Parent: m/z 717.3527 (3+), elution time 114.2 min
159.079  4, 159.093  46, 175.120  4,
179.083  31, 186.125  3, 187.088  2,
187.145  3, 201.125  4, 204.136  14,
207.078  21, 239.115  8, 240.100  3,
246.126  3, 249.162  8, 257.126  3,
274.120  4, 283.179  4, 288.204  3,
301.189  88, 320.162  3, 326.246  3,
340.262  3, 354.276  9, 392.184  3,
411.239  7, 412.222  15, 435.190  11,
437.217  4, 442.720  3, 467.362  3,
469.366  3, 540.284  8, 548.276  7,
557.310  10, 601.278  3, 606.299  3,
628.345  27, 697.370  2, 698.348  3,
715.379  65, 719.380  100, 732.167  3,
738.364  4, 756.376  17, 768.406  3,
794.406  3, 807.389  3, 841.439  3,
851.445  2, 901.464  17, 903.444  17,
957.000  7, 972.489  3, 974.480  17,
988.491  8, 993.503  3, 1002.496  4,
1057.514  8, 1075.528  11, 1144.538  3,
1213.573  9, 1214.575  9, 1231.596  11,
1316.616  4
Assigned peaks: {"y2 +GK": 204.136, "y3 +P": 301.189, "y5 +QQ": 557.310, "y6 +A": 628.345, "y7 +S": 715.379, "y8 +W": 901.464, "y9 +S": 988.491, "y18++": 972.489, "b1 +[+43.0058]-Y": 207.078, "b2 +L": 320.162, "b3 +D": 435.190, "b4 +L": 548.276, "b6 +AH": 756.376, "b7 +F": 903.444, "b8 +A": 974.480, "b9 +T": 1075.528, "y2-H2O": 186.125, "y3-H2O": 283.179, "y4-H2O": 411.239, "y4-NH3": 412.222, "y5-NH3": 540.284, "y7-H2O": 697.370, "y7-NH3": 698.348, "y8-NH3++": 442.720, "b6-H2O": 738.364, "b9-H2O": 1057.514, "a1": 179.083, "SA internal": 159.079, "SW-CO internal": 246.126, "QQ internal": 257.126, "SW internal": 274.120, "DLAH internal": 437.217, "immonium W": 159.093}
Sequences that fit:
  [+43.0058]-YLDLAHFATSSWSAQQPGK (confidence 0.90)
PTMs: carbamylation on the N-terminus; Theoretical neutral mass: 2149.0229 Da; Share of listed intensity explained: 68%; Cleavages seen: 15 of 18; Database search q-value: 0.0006; Protein match: Secreted cystatin, putative (8053082, B7PKZ0); Position in protein: 38-56; Organism: Ixodes scapularis; Residues the ladder does not order: A5-H6, G18-K19

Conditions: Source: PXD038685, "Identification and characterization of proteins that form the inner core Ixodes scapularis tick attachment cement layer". The study's record names Ixodes scapularis and Oryctolagus cuniculus. The sample: extract: urea protein extract, trypsin digest. Enzymatic digestion was performed using trypsin. Measurements were performed with Q Exactive HF as the instrument.